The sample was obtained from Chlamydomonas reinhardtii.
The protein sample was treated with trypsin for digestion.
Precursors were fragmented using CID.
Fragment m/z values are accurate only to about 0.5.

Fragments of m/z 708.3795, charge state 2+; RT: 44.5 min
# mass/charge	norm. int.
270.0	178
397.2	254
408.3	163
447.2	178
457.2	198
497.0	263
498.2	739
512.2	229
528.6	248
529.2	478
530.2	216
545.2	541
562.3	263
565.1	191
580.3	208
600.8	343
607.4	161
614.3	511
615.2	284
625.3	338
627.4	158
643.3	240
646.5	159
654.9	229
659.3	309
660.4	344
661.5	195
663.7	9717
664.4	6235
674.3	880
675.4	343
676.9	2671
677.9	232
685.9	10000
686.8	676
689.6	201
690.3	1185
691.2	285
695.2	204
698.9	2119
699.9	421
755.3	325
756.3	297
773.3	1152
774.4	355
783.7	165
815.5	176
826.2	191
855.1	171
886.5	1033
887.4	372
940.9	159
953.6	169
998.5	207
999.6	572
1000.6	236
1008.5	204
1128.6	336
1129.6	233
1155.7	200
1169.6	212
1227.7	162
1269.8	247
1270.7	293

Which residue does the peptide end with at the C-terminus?
K, that is, lysine.

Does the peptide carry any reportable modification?
No, there is none to report.

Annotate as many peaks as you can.
408.3 y3 +FNK, 545.2 y4 +H, 674.3 y5 +E, 773.3 y6 +V, 886.5 y7 +L, 999.6 y8 +L, 1128.6 y9 +E, 614.3 y10 2+ +V, 530.2 b5, 643.3 b6 +L, 1008.5 b9 +VEH, 1155.7 b10 +F, 1269.8 b11 +N, 755.3 y6-H2O, 512.2 b5-H2O, 625.3 b6-H2O, 675.4 y5 isotope, 774.4 y6 isotope, 887.4 y7 isotope, 1000.6 y8 isotope, 1129.6 y9 isotope

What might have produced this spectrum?
TSVELLVEHFNK
Est. probability: 99%
Not ruled out: none found

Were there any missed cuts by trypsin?
No.